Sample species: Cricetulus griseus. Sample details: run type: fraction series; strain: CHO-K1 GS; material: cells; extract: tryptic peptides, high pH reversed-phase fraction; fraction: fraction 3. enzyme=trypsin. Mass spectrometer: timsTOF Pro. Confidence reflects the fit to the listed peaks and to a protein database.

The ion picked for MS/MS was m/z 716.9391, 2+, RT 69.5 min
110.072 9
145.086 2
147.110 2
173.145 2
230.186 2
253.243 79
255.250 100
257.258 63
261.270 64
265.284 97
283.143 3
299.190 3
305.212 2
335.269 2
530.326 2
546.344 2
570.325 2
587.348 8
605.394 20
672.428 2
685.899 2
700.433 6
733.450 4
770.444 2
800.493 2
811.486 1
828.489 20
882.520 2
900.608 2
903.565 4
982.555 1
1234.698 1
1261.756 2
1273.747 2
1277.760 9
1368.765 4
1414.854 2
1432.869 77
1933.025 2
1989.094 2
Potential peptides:
#1 [TMTpro]-PQGLQPGK[TMTpro] (medium, 80%)
#2 something unlisted (very low, 20%)
Fragment ions: whole tag at 305.212, b2 at 530.326, b3-NH3 at 570.325, b3 at 587.348, y3 at 605.394, b4 at 700.433, y4 at 733.450, a5 at 800.493, b5 at 828.489, y6 at 903.565, b7 at 982.555, prec at 1432.869